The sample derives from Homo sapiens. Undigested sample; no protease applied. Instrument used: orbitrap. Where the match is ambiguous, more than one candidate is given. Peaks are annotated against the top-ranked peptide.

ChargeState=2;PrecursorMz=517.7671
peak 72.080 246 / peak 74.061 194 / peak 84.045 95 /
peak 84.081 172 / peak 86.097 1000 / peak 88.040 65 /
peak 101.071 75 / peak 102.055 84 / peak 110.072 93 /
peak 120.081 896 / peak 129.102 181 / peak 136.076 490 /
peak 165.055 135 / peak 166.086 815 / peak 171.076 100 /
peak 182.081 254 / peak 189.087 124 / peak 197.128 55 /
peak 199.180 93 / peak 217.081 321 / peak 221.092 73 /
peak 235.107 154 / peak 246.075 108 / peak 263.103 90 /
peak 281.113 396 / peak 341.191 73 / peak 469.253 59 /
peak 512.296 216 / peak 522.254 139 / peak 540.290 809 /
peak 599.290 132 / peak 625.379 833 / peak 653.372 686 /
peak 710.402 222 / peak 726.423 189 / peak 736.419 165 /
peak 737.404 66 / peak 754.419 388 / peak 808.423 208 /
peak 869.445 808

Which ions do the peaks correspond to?
imm T = 74.061 | imm Q-NH3 = 84.045 | imm L/I = 86.097 | imm D = 88.040 | imm Q = 101.071 | imm F = 120.081 | y1 = 166.086 | internal TD-CO = 189.087 | internal TD = 217.081 | y2-H2O = 263.103 | y2 = 281.113 | b3 = 341.191 | b4 = 469.253 | a5 = 512.296 | b5 = 540.290 | a6 = 625.379 | b6 = 653.372 | a7 = 726.423 | b7-H2O = 736.419 | b7 = 754.419 | b8 = 869.445

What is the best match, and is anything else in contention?
SPRQALTDF
Posterior probability: 99%

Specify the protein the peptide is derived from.
Conserved oligomeric Golgi complex subunit 1 (COG1, Q8WTW3), residues 222 to 230.

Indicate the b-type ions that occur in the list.
b3, b4, b5, b6, b7 and b8.